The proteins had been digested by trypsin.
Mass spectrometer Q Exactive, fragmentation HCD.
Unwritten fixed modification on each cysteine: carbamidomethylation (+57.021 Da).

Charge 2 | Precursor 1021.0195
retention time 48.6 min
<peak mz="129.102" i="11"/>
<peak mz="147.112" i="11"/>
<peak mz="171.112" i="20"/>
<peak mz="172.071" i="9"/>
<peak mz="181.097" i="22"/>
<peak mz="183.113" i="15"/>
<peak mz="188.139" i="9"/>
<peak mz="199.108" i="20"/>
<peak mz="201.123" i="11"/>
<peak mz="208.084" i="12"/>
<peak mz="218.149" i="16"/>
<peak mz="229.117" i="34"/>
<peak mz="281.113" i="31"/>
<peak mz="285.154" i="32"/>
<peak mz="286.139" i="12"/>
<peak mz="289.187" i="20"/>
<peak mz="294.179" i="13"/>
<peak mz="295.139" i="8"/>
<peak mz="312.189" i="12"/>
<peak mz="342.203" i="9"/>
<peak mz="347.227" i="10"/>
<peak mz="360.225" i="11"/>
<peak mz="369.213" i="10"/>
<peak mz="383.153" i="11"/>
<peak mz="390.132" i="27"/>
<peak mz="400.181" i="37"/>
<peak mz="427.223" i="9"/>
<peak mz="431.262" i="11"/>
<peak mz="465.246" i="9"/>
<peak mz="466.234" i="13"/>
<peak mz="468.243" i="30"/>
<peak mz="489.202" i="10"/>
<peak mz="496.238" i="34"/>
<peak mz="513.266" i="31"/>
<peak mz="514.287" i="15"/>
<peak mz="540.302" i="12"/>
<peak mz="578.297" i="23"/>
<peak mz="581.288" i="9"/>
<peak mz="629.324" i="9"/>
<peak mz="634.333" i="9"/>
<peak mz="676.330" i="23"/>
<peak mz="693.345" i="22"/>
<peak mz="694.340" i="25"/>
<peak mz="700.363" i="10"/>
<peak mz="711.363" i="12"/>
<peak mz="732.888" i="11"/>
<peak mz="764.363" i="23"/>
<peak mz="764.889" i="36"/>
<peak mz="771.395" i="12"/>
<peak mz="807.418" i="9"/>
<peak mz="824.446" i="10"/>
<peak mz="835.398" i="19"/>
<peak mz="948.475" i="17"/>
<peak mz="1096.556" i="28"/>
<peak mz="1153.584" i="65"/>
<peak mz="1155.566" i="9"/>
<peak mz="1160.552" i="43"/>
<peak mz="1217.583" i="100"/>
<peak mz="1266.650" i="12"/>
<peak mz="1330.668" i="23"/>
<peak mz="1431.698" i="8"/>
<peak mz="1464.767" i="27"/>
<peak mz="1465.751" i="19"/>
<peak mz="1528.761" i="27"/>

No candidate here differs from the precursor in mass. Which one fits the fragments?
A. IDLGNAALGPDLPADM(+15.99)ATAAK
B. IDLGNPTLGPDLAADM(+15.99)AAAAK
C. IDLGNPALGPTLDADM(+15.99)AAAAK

Choose B, IDLGNPTLGPDLAADM(+15.99)AAAAK. Matched b and y ions by option: 8 for A, 20 for B and 13 for C.

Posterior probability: 99%
Explained peaks: y(1)-H2O at 129.10, y(1) at 147.11, int. LG at 171.11, int. GN at 172.07, int. PT-H2O at 181.10, int. PT at 199.11, a(2) at 201.12, y(2) at 218.15, b(2) at 229.12, int. LGN at 285.15, int. DLG at 286.14, y(3) at 289.19, int. PTL-H2O at 294.18, int. PTL at 312.19, b(3) at 342.20, y(4) at 360.23, int. PTLG at 369.21, int. DLGN at 400.18, y(5) at 431.26, y(10)-NH3²⁺ at 466.23, int. PDLAA at 468.24, b(5)-NH3 at 496.24, b(5) at 513.27, y(6) at 578.30, int. PTLGPD at 581.29, y(7)-CH4SO at 629.32, b(7)-H2O at 693.35, b(7)-NH3 at 694.34, y(8)-CH4SO at 700.36, b(7) at 711.36, y(16)-CH4SO²⁺ at 732.89, y(8) at 764.36, y(16)²⁺ at 764.89, y(9)-CH4SO at 771.40, b(8)-NH3 at 807.42, b(8) at 824.45, y(9) at 835.40, y(10) at 948.48, y(12)-CH4SO at 1096.56, y(13)-CH4SO at 1153.58, y(12) at 1160.55, y(13) at 1217.58, y(14) at 1330.67, y(15) at 1431.70, y(16)-CH4SO at 1464.77, y(16) at 1528.76